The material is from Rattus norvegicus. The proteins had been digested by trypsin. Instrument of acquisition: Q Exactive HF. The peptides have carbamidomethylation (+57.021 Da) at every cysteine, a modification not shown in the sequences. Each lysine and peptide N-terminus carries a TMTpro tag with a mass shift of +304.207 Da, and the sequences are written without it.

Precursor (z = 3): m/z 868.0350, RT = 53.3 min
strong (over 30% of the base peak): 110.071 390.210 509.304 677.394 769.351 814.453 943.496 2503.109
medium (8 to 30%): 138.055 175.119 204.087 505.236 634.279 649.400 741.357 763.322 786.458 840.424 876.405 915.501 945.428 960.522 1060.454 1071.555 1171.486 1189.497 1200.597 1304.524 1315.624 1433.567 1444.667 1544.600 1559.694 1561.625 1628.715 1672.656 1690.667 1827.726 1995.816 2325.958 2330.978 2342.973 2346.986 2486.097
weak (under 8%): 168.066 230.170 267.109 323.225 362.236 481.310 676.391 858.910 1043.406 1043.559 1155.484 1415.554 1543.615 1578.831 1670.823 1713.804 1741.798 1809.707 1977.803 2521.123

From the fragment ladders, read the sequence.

The precursor m/z of 868.0350 at charge 3+ translates to a neutral mass of 2601.083 Da.

Beginning at water plus a proton (19.018), read the y ions from the C-terminus:
y1 175.119: +156.101 = R
y3 390.210: +215.091 = perhaps N + T, or Q + S (order unknown)
y4 505.236: +115.026 = D
y5 634.279: +129.043 = E
y6 763.322: +129.043 = E
y7 876.405: +113.083 = L/I
y8 1043.406: +167.001 = S(+79.97)
Intact peptide (MH+) less the final y ion: 1558.68 = a gap that this step does not resolve

In the b series, reading runs from the N-terminus and begins at a proton (1.007):
b1 362.236: +361.229 = G with the terminal +304.21
b2 509.304: +147.068 = F
b4 677.394: +168.090 = perhaps A + P (order unknown)
b5 814.453: +137.059 = H
b6 943.496: +129.043 = E
b7 1071.555: +128.059 = Q
b8 1200.597: +129.042 = E
b9 1315.624: +115.027 = D
b10 1444.667: +129.043 = E
b11 1559.694: +115.027 = D

Together the steps give GF[168.090]HEQEDEDS(+79.97)LEED[215.091]R, with each open stretch written as its mass. Any L could be I.

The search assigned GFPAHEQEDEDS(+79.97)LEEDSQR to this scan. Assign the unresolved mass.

PA accounts for the 168.090 gap (calc. 168.090).
SQ accounts for the 215.091 gap (calc. 215.091).
The peptide's calculated mass is 2601.083 Da.

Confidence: 99%
Labelled peaks:
m/z 677.394: b4
m/z 110.071: immonium H
m/z 943.496: b6
m/z 814.453: b5
m/z 509.304: b2
m/z 390.210: y3
m/z 1071.555: b7
m/z 945.428: y8-H3PO4
m/z 1315.624: b9
m/z 1189.497: y10-H3PO4
m/z 786.458: a5
m/z 1304.524: y11-H3PO4
m/z 1060.454: y9-H3PO4
m/z 1433.567: y12-H3PO4
m/z 1200.597: b8
m/z 1690.667: y14-H3PO4
m/z 763.322: y6
m/z 1995.816: y17-H3PO4
m/z 1561.625: y13-H3PO4
m/z 175.119: y1
m/z 649.400: a4
m/z 634.279: y5
m/z 876.405: y7
m/z 1628.715: b12-H3PO4
m/z 1559.694: b11
m/z 505.236: y4
m/z 1827.726: y15-H3PO4
m/z 1444.667: b10
m/z 915.501: a6
m/z 481.310: a2
m/z 362.236: b1
m/z 267.109: int(HE)
m/z 1043.559: a7
m/z 1741.798: b13-H3PO4
m/z 1043.406: y8